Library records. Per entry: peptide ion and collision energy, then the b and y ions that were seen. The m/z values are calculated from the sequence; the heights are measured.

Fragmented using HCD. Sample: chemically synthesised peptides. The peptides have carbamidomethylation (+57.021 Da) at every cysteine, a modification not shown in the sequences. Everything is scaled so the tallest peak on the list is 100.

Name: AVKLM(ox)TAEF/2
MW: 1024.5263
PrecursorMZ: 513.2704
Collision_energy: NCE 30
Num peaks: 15
166.09 100 y1
171.11 20 b2
280.17 3 b5++
295.13 9 y2
299.21 3 b3
330.69 9 b6++
366.21 5 b7++
412.29 5 b4
430.73 3 b8++
467.21 3 y4
559.33 10 b5
660.37 19 b6
731.41 21 b7
855.43 24 y7
860.45 27 b8

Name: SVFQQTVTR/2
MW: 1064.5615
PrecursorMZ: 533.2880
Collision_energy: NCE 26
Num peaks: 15
175.12 5 y1
187.11 40 b2
276.17 11 y2
334.18 10 b3
366.70 8 y6++
375.24 9 y3
440.24 100 y7++
462.23 3 b4
476.28 29 y4
489.77 2 y8++
590.29 3 b5
604.34 71 y5
691.34 2 b6
732.40 51 y6
879.47 100 y7

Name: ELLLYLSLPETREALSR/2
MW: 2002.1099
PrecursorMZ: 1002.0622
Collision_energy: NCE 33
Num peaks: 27
175.12 54 y1
243.13 72 b2
262.15 10 y2
356.22 100 b3
375.24 5 y3
446.27 45 y4
469.30 41 b4
529.78 19 y9++
575.31 11 y5
629.84 12 y11++
632.37 32 b5
686.38 10 y12++
745.45 14 b6
767.91 21 y13++
824.46 20 y14++
832.48 39 b7
881.00 21 y15++
937.54 41 y16++
945.57 4 b8
1058.56 39 y9
1171.66 8 b10
1258.68 21 y11
1371.76 12 y12
1428.81 2 b12
1534.82 12 y13
1557.85 10 b13
1829.01 7 b16

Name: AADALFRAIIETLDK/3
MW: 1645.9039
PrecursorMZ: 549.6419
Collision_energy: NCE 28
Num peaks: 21
143.08 18 b2
147.11 4 y1
258.11 10 b3
262.14 4 y2
329.15 4 b4
373.20 2 b7++
375.22 2 y3
408.72 1 b8++
442.23 1 b5
476.27 4 y4
529.81 2 y9++
603.35 19 y10++
605.31 4 y5
659.89 22 y11++
695.41 26 y12++
718.40 6 y6
752.92 100 y13++
788.44 23 y14++
816.44 3 b8
902.52 1 y8
929.52 2 b9

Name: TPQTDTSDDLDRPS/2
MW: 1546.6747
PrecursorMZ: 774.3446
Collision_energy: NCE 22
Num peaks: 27
199.11 19 b2
203.10 24 y2
327.17 10 b3
359.20 25 y3
428.21 21 b4
474.23 11 y4
503.23 1 y9++
543.24 23 b5
587.31 17 y5
644.29 11 b6
673.30 23 b12++
675.29 60 y12++
702.34 17 y6
721.82 5 b13++
723.82 100 y13++
731.32 4 b7
817.37 12 y7
846.35 9 b8
904.40 18 y8
961.37 9 b9
1005.45 23 y9
1074.46 3 b10
1120.48 22 y10
1189.49 8 b11
1221.52 30 y11
1345.59 7 b12
1349.58 14 y12

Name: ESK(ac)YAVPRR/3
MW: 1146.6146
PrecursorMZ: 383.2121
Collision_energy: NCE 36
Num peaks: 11
175.12 49 y1
214.64 25 y3++
264.17 16 y4++
299.69 39 y5++
381.22 100 y6++
428.27 29 y3
466.28 15 y7++
509.79 5 y8++
527.34 7 y4
598.38 9 y5
761.44 5 y6

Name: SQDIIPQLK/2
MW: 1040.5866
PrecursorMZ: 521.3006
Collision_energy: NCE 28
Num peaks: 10
147.11 13 y1
216.10 45 b2
260.20 5 y2
331.12 28 b3
444.21 17 b4
485.31 90 y4
557.29 5 b5
598.39 34 y5
711.48 20 y6
826.50 100 y7

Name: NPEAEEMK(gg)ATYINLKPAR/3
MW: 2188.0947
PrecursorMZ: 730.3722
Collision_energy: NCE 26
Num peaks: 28
175.12 7 y1
212.10 30 b2
341.15 26 b3
343.21 43 y3
349.72 4 y6++
406.26 9 y7++
412.18 19 b4
471.30 22 y4
487.79 9 y8++
538.32 9 y9++
541.23 13 b5
573.84 22 y10++
584.39 15 y5
670.27 15 b6
689.80 6 b11++
694.90 20 y11++
698.43 41 y6
760.42 33 y12++
801.31 6 b7
811.51 24 y7
824.95 39 y13++
889.47 67 y14++
924.99 100 y15++
974.58 15 y8
989.51 41 y16++
1038.03 7 y17++
1075.63 17 y9
1146.66 17 y10

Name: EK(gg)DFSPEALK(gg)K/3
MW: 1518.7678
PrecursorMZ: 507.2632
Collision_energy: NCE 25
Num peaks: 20
147.11 3 y1
287.19 3 y4++
361.16 2 b5++
372.19 2 b2
389.25 13 y2
400.24 100 y6++
409.69 4 b6++
443.75 4 y7++
474.21 4 b7++
487.21 2 b3
502.33 20 y3
509.73 2 b8++
573.37 44 y4
634.28 3 b4
702.41 20 y5
721.32 28 b5
799.47 30 y6
886.50 1 y7
947.41 4 b7
1018.45 3 b8

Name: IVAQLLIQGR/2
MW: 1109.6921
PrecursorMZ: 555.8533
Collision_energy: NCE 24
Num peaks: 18
175.12 3 y1
213.16 54 b2
232.14 13 y2
284.20 12 b3
360.20 21 y3
412.26 16 b4
414.26 3 y7++
449.78 15 y8++
473.28 39 y4
499.31 3 y9++
525.34 16 b5
586.37 52 y5
638.42 13 b6
699.45 47 y6
751.51 5 b7
827.51 24 y7
898.55 100 y8
997.62 9 y9

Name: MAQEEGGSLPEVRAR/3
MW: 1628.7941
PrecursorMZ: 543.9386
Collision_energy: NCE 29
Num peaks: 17
175.12 5 y1
203.08 15 b2
251.17 3 y4++
331.14 12 b3
364.21 15 y6++
420.76 6 y7++
460.19 5 b4
464.27 4 y8++
492.78 14 y9++
501.33 3 y4
521.29 85 y10++
585.81 70 y11++
589.23 2 b5
650.34 100 y12++
714.37 58 y13++
727.42 4 y6
749.88 48 y14++

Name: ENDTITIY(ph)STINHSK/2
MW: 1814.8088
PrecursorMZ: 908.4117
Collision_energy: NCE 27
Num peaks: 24
147.11 1 y1
234.14 4 y2
244.09 2 b2
359.12 7 b3
371.20 5 y3
460.17 19 b4
485.25 12 y4
571.77 2 y9++
573.25 7 b5
598.33 5 y5
622.29 9 y10++
674.30 5 b6
678.83 5 y11++
699.38 4 y6
729.36 9 y12++
786.41 16 y7
786.87 8 y13++
787.38 9 b7
1029.44 55 y8
1142.52 25 y9
1243.57 100 y10
1356.66 13 y11
1457.70 4 y12
1572.73 2 y13

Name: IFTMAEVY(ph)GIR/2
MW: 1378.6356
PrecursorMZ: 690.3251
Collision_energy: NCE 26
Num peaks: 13
175.12 35 y1
261.16 39 b2
288.20 9 y2
362.21 34 b3
560.25 34 y9++
588.25 16 y4
633.78 12 y10++
687.32 26 y5
816.37 33 y6
887.40 83 y7
1018.44 68 y8
1119.49 100 y9
1266.56 10 y10